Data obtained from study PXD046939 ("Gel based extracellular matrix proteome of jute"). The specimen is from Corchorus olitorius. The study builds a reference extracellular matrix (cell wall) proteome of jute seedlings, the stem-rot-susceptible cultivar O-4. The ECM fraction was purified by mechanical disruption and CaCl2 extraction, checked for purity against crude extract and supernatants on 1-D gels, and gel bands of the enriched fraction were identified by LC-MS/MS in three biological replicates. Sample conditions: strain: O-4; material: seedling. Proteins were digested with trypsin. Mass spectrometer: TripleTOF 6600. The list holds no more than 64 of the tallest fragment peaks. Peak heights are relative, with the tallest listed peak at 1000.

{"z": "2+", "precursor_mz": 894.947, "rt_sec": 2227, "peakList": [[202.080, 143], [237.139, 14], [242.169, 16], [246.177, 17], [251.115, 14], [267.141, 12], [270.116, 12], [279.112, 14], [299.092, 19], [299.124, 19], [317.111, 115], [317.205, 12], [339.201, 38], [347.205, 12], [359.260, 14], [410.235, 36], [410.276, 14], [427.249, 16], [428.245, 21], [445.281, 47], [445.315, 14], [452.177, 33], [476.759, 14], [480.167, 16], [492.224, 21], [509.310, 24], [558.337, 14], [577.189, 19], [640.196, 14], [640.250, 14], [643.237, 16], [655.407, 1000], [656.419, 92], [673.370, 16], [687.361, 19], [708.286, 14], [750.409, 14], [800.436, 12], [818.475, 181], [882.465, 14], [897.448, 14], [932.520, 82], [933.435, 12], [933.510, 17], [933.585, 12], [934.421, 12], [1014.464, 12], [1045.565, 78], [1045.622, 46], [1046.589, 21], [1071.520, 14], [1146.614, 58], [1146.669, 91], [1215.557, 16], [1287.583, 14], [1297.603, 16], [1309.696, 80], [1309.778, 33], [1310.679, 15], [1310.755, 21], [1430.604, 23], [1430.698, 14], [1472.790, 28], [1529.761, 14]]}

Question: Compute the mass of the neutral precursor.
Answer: Taking the proton mass 1.00728 off the m/z and then multiplying by 2 gives 1787.879 Da.

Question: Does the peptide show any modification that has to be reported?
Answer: None to report.

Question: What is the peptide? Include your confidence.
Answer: NSDYYTLNYPIQAVK
Confidence: very strong

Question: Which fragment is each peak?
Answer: 202.080 b2, 246.177 y2, 299.092 b3-H2O, 317.111 b3, 339.201 internal PIQ, 410.235 internal PIQA, 428.245 y4-NH3, 445.281 y4, 452.177 a4, 480.167 b4, 509.310 internal PIQAV, 643.237 b5, 655.407 y6, 656.419 y6 13C, 818.475 y7, 932.520 y8, 933.510 y8 13C, 1045.622 y9, 1146.669 y10, 1309.696 y11, 1310.679 y11 13C, 1472.790 y12

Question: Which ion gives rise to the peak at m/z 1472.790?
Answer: At m/z 1472.790 the ion is y12, which denotes the last 12 residues (YYTLNYPIQAVK), charge 1+.

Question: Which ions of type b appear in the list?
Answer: b2, b3, b4 and b5.

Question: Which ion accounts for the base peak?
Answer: At m/z 655.407: y6, corresponding to the last 6 residues (PIQAVK), charge 1+.

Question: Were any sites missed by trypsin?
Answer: Missed sites: 0.